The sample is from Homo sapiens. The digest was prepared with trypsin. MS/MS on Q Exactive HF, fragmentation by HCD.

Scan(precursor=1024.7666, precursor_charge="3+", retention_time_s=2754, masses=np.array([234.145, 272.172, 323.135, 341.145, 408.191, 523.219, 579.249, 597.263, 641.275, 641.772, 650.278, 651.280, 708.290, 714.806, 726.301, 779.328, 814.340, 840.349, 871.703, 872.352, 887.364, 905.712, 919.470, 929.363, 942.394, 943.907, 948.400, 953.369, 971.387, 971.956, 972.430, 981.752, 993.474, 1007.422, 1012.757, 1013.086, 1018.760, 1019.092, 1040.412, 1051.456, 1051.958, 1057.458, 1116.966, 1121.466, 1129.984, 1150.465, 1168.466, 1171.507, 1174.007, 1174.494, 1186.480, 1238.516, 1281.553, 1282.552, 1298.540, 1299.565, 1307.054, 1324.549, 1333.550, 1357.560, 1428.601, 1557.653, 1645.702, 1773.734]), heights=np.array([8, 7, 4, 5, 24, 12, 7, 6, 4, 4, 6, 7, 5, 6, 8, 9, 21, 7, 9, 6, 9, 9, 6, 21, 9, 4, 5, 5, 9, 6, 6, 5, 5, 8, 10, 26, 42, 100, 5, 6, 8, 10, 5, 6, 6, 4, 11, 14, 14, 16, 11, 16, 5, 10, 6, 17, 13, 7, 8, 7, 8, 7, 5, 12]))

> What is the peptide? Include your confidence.
  ETQTHENMSQLSEEEQNKDYQDC[+71.0371]SK (99%)

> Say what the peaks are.
234.15 (y2), 408.19 (y3), 523.22 (y4), 651.28 (y5), 814.34 (y6), 929.36 (y7), 1057.46 (y8), 1171.51 (y9), 1428.60 (y11), 714.81 (y11++), 1557.65 (y12), 779.33 (y12++), 943.91 (y15++), 1051.46 (y17++), 1116.97 (y18++), 1174.01 (y19++), 1238.52 (y20++), 1307.05 (y21++), 1357.56 (y22++), 981.75 (y24+++), 597.26 (b5), 726.30 (b6), 840.35 (b7), 971.39 (b8), 1186.48 (b10), 1299.57 (b11), 650.28 (b11++), 1773.73 (b15), 887.36 (b15++), 1129.98 (b19++), 1298.54 (y21-NH3++), 341.15 (b3-H2O), 579.25 (b5-H2O), 708.29 (b6-H2O), 953.37 (b8-H2O), 1040.41 (b9-H2O), 1168.47 (b10-H2O), 1281.55 (b11-H2O), 1282.55 (b11-NH3), 641.28 (b11-H2O++), 641.77 (b11-NH3++), 942.39 (b16-H2O++), 1121.47 (b19-NH3++), 1324.55 (b22-NH3++), 1018.76 (p-H2O+++), 1019.09 (p-NH3+++), 1051.96 (y17++ M+1)